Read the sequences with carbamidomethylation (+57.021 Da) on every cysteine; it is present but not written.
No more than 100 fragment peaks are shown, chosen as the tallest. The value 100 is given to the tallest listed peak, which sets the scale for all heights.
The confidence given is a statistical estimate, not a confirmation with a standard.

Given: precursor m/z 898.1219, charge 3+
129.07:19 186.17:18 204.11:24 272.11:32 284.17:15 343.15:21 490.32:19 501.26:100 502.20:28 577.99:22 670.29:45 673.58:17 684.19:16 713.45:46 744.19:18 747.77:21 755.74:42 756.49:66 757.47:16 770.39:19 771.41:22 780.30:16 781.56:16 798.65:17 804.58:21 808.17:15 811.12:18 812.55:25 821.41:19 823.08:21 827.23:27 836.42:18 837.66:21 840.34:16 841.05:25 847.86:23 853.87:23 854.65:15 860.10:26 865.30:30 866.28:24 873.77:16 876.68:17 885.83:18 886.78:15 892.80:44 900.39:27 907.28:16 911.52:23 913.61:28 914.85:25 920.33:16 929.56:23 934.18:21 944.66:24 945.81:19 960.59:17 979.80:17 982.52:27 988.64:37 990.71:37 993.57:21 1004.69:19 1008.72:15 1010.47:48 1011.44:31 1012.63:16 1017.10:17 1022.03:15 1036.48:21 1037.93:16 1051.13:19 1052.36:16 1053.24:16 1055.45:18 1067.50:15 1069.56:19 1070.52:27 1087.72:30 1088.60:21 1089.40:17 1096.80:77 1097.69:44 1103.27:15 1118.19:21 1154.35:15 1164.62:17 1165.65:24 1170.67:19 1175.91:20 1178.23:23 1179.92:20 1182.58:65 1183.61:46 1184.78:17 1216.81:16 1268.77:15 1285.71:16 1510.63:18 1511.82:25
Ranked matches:
1. GDVAFVKHQTVPQN[Deamidated]TGGKNPDPWAK [fair]
2. GDVAFVKHQTVPQ[Deamidated]NTGGKNPDPWAK [speculative]
Species: Homo sapiens
Interpreted peaks (best match):
501.26 → y4
1096.80 → b21++
1182.58 → b11
713.45 → y6
1183.61 → b11 13C
755.74 → y14++
988.64 → y18++
990.71 → b19++
272.11 → b3
1087.72 → b21-H2O++
502.20 → y4 13C
982.52 → b9
812.55 → b15++
841.05 → b16++ or y23+++
343.15 → b4
1175.91 → y21++
1170.67 → y11
1069.56 → y10
129.07 → y1-H2O
490.32 → b5
1510.63 → y14
836.42 → b8-H2O
1164.62 → b11-H2O
1285.71 → y12

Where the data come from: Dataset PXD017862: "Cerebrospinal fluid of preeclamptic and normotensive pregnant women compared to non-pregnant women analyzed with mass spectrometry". The sample material stems from Homo sapiens. The study asks whether pregnancy-related proteins in cerebrospinal fluid are associated with preeclampsia. CSF collected at spinal anesthesia from preeclamptic women, normotensive pregnant women and non-pregnant women was compared by label-free proteomics. Sample conditions: material: cerebrospinal fluid. Proteolytic enzyme: trypsin. Data were collected with HCD fragmentation on Orbitrap Fusion Lumos. Fragment m/z values are accurate only to about 0.5.